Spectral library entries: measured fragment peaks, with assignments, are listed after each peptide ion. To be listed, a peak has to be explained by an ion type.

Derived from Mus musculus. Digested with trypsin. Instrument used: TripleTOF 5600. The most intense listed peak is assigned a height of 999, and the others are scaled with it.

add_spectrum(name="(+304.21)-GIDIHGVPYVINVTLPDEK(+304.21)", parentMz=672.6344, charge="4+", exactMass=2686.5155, mz_values=np.array([110.071, 213.087, 233.129, 261.124, 305.212, 360.192, 451.315, 473.274, 580.357, 590.342, 628.858, 678.398, 695.393, 703.431, 792.440, 840.480, 897.512, 996.576, 1006.569, 1256.676, 1355.748, 1468.856]), intensity_values=np.array([212, 106, 203, 195, 188, 267, 196, 102, 216, 500, 173, 102, 118, 336, 156, 135, 122, 999, 139, 310, 390, 152]), ion=["immonium H", "internal PD", "internal PY-28", "internal PY", "cleaved tag", "internal VPY", "y1", "internal PYVI", "y2", "b3", "b9^2", "b10^2", "y3", "b4", "y4", "b5", "b6", "b7", "y6", "b9", "b10", "b11"])
Match confidence: secure, 99%

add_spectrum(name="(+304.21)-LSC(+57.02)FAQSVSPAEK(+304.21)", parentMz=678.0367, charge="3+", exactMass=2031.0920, mz_values=np.array([418.286, 451.313, 580.351, 637.359, 651.391, 665.367, 748.448, 812.430, 835.473, 883.454, 1080.563, 1098.553]), intensity_values=np.array([652, 999, 411, 329, 667, 511, 639, 792, 582, 770, 637, 377]), ion=["b1", "y1", "y2", "a3", "y3", "b3", "y4", "b4", "y5", "b5", "b7-18", "b7"])
Match confidence: secure, 99%